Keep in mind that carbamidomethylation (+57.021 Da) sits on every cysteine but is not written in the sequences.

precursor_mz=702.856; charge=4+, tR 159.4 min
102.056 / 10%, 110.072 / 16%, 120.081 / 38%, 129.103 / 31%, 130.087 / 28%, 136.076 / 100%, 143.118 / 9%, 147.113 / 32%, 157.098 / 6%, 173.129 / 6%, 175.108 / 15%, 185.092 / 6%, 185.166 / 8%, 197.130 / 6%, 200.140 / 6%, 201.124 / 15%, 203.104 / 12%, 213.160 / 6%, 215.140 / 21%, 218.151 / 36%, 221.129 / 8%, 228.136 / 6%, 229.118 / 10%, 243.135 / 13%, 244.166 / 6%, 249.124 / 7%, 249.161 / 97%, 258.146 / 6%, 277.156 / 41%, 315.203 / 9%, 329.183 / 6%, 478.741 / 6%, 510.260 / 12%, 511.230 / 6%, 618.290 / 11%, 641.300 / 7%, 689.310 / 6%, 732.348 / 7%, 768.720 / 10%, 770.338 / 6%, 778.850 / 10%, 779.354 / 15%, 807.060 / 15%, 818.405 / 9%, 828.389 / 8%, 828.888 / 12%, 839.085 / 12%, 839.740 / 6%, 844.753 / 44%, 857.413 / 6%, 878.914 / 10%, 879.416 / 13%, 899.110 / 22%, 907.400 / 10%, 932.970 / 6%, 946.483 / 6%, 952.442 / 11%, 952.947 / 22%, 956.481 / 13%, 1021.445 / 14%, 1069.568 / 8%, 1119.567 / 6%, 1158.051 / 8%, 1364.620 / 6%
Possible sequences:
1. IYIDQTRENVLVETLNHEMYEAK - 99%
Monoisotopic mass: 2807.3800 Da
Bonds covered: 14 of 22
Taxon: Homo sapiens
Order not fixed by the main ion series: Q5-L11, T14-L15, Y20-E21
Peak labels:
- immonium E, 102.056
- immonium H, 110.072
- y1-H2O, 129.103
- y1-NH3, 130.087
- immonium Y, 136.076
- y1, 147.113
- internal VL-CO, 185.166
- internal TL-H2O, 197.130
- y2-H2O, 200.140
- y2-NH3, 201.124
- internal VL, 213.160
- internal TL, 215.140
- y2, 218.151
- internal LN, 228.136
- internal ID, 229.118
- a2, 249.161
- b2, 277.156
- y3-H2O, 329.183
- y4, 510.260
- y8++, 511.230
- y10++, 618.290
- y5, 641.300
- y12++, 732.348
- y19+++, 768.720
- y6, 770.338
- y20+++, 807.060
- y21+++, 844.753
- y22+++, 899.110
- y7, 907.400
- y8, 1021.445
- y11, 1364.620

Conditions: Sample species: Homo sapiens. The sample: method: Q Exactive, LC-MS/MS. Fragmentation was carried out by HCD.